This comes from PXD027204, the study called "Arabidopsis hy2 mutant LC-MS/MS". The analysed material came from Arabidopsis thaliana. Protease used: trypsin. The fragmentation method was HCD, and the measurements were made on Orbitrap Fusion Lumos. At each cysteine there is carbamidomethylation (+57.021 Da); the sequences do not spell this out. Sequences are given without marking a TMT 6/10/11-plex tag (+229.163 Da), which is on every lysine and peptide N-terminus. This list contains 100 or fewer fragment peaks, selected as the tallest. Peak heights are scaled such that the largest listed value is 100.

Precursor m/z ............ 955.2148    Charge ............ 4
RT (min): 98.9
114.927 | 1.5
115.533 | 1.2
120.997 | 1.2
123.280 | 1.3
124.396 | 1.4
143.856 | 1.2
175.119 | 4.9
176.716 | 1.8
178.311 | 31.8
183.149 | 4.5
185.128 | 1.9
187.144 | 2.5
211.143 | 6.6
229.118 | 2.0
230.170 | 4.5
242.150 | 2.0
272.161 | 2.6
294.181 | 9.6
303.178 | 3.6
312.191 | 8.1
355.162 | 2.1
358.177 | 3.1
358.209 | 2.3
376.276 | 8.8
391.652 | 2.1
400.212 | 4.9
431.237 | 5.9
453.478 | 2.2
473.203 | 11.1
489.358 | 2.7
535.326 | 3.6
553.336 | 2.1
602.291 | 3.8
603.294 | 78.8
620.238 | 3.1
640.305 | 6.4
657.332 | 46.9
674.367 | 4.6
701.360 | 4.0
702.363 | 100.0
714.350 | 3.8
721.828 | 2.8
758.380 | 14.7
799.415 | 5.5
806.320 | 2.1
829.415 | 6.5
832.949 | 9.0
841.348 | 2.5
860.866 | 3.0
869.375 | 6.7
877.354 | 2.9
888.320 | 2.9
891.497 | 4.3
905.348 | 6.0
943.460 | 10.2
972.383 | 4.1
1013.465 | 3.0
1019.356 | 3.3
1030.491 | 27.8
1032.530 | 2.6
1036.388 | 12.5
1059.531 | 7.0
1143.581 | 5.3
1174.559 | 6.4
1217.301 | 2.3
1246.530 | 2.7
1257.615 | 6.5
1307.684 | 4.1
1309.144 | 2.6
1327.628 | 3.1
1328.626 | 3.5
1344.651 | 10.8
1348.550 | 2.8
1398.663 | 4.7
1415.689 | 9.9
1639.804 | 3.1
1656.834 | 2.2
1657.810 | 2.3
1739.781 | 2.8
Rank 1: GGSGDVPPYDMGNNM(+15.99)PLTIGALASNLSNATPEQQR
P(correct): 55%
Other contenders: GGSGDVPPYDM(+15.99)GNNMPLTIGALASNLSNATPEQQR, probability 45%
Positional isomers that this scan does not fully resolve.
Measured neutral mass: 3816.830 Da
Ions assigned for the first candidate: 175.119: y1, 303.178: y2, 657.332: y5, 758.380: y6, 829.415: y7, 943.460: y8, 1030.491: y9, 1143.581: y10, 1257.615: y11, 1344.651: y12, 1415.689: y13, 1656.834: y16, 603.294: b5, 702.363: b6, 799.415: b7, 1059.531: b9, 1174.559: b10, 640.305: y5-NH3, 1013.465: y9-NH3, 1327.628: y12-NH3, 1398.663: y13-NH3, 1639.804: y16-NH3, 674.367: a6, 183.149: int. PL-CO, 185.128: int. AL, 211.143: int. PL, 242.150: int. IGA, 272.161: int. TIG, 294.181: int. VPP, 312.191: int. PLT, 355.162: int. PEQ, 358.177: int. PPY, 473.203: int. PPYD, 553.336: int. PLTIGA, 230.170: tag ion, 1328.626: y12-NH3 M+1